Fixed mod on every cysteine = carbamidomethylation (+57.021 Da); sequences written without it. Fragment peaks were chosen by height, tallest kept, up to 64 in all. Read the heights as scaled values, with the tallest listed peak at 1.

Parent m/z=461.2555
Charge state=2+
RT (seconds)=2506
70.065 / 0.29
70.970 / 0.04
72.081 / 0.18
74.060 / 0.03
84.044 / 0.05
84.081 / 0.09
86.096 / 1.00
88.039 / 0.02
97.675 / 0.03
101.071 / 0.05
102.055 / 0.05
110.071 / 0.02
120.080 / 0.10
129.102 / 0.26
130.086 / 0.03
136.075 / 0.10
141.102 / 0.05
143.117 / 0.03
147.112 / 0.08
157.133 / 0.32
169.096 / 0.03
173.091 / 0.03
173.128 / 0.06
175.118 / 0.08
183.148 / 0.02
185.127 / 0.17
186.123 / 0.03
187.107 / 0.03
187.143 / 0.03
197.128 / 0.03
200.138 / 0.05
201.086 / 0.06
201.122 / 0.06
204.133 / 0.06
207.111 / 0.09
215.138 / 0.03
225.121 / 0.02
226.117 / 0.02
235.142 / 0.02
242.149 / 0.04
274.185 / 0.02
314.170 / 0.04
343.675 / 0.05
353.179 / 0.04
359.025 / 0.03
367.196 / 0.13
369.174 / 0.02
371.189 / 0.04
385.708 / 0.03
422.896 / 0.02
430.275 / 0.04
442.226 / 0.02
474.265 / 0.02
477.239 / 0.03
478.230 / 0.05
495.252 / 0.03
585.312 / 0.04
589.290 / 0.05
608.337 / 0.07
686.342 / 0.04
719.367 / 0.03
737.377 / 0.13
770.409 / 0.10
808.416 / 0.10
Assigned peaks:
| m/z | ion |
|---|---|
| 147.112 | y1 +K |
| 204.133 | y2 +G |
| 367.196 | y3 +Y |
| 495.252 | y4 +Q |
| 608.337 | y5 +L |
| 737.377 | y6 +E |
| 808.416 | y7 +A |
| 185.127 | b2 +LA |
| 314.170 | b3 +E |
| 129.102 | y1-H2O |
| 130.086 | y1-NH3 |
| 186.123 | y2-H2O |
| 187.107 | y2-NH3 |
| 478.230 | y4-NH3 |
| 719.367 | y6-H2O |
| 157.133 | a2 |
| 173.091 | internal AE-CO |
| 201.086 | internal AE |
| 242.149 | internal LQ |
| 353.179 | internal ELQ-H2O |
| 371.189 | internal ELQ |
| 442.226 | internal AELQ |
| 84.044 | immonium E-H2O |
| 84.081 | immonium K-NH3 |
| 86.096 | immonium L/I |
| 101.071 | immonium Q |
| 102.055 | immonium E |
| 136.075 | immonium Y |
What it could be: {"LAELQYGK": 0.99}
Monoisotopic mass: 920.4967 Da
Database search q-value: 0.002
Residues the ladder does not order: none

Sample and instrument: Peptides were produced with trypsin as the protease. The mass spectrometer used was Q Exactive Plus, with HCD as the fragmentation method.